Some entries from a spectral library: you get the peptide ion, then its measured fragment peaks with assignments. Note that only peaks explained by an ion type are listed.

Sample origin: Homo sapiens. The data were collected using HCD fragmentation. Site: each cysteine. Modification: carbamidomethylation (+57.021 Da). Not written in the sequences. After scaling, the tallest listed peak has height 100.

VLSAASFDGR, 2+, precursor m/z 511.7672
[112.087,3%] = R-NH3 immonium
[120.081,25%] = F immonium
[131.081,9%] = internal-SA-CO
[158.092,5%] = y1-NH3
[159.076,11%] = internal-SA
[173.128,24%] = internal-LS-CO
[175.119,15%] = y1
[185.165,100%] = a2
[201.123,10%] = internal-LS
[212.103,3%] = internal-SAA-H2O
[213.159,33%] = b2
[230.114,6%] = internal-SAA
[232.140,47%] = y2
[282.180,6%] = b3-H2O
[300.192,4%] = b3
[330.139,4%] = y3-NH3
[347.168,3%] = y3
[353.218,3%] = b4-H2O
[494.234,5%] = y4
[581.268,22%] = y5
[652.303,26%] = y6
[723.339,14%] = y7
[792.360,5%] = y8-H2O
[810.373,94%] = y8
[923.456,8%] = y9
Conf.: 99%